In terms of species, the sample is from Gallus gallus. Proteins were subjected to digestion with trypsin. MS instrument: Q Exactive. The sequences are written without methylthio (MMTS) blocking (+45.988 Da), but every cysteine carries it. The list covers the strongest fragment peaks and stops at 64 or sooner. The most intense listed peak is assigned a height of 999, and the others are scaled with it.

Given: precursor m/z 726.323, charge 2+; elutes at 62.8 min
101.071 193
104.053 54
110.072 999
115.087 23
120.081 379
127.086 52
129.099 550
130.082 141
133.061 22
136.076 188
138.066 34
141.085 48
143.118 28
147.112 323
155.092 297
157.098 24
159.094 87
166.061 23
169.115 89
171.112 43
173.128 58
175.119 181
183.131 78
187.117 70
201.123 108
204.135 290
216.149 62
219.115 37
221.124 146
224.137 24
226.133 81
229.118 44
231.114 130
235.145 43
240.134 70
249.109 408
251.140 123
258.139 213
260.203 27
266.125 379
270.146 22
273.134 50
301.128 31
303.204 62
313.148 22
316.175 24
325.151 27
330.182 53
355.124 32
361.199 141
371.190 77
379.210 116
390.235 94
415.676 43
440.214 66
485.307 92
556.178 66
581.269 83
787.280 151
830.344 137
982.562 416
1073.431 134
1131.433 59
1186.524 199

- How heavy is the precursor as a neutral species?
  (m/z − 1.00728) × 2 = 1450.631 Da.

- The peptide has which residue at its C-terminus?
  Lysine, i.e. K.

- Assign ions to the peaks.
  - imm(Q), 101.071
- imm(H), 110.072
- imm(F), 120.081
- y1, 147.112
- internal VG, 157.098
- internal LS-CO, 173.128
- internal LS, 201.123
- y2, 204.135
- b2, 266.125
- y3, 303.204
- b3-H2O, 361.199
- b3, 379.210
- y4, 390.235
- b5, 581.269
- b7, 787.280
- y10, 1073.431
- b10-H2O, 1131.433
- y11, 1186.524

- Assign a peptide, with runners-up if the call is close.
  1. HQLSN[Deamidated]GCFQSVGK (95%)

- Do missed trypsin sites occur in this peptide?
  Zero.

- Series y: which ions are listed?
  y1, y2, y3, y4, y10 and y11.

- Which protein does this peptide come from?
  Alpha-2-macroglobulin-like protein 1 (A2ML2, A0A8V0ZS34), residues 1069 to 1081.

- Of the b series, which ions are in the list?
  b2, b3, b5 and b7.